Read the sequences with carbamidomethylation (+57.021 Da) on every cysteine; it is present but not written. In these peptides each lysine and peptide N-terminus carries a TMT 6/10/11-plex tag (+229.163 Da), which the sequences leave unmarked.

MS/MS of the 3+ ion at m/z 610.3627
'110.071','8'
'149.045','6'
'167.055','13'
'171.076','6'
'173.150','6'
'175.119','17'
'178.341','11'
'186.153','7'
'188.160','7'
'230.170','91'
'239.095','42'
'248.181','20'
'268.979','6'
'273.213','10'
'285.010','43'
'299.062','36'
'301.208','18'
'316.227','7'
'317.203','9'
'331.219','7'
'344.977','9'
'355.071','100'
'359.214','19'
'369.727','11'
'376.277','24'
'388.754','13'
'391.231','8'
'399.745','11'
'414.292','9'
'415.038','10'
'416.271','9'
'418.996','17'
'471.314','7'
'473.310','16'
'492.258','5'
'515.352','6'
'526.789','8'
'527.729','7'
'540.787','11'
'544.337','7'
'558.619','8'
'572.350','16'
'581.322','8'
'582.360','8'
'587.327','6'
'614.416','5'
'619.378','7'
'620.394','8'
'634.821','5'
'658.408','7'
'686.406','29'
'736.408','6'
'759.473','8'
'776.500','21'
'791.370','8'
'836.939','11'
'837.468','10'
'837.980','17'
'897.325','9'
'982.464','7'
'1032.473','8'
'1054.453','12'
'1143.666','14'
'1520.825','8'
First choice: ALGTNPTNAEVRK (confidence 0.99)
Mods: only the fixed ones
Molecular formula: C73[13C]8H139N21[15N]2O24
Calculated mass: 1828.0572 Da
Precursor mass error: +4.9 ppm
Share of listed intensity explained: 26%
Bonds covered: 7 of 12
Protein match: Myosin light chain 1/3, skeletal muscle isoform (MYL1, P05976)
Position in protein: 81-93
Observed mass: 1828.066 Da
Residues the ladder does not order: T4-N5, P6-N8, A9-E10, V11-R12
Ion assignments: whole tag 230.170, a1 273.213, b1 301.208, y3^2 316.227, y1 376.277, b2 414.292, y5^2 416.271, b3 471.314, y2-NH3 515.352, y3-NH3 614.416, a5 658.408, b5 686.406, y8 1143.666

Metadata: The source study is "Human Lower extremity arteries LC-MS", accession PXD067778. Species of origin: Homo sapiens. The sample: material: lower extremity artery. Digestion enzyme: trypsin. Acquisition: HCD on TripleTOF 5600.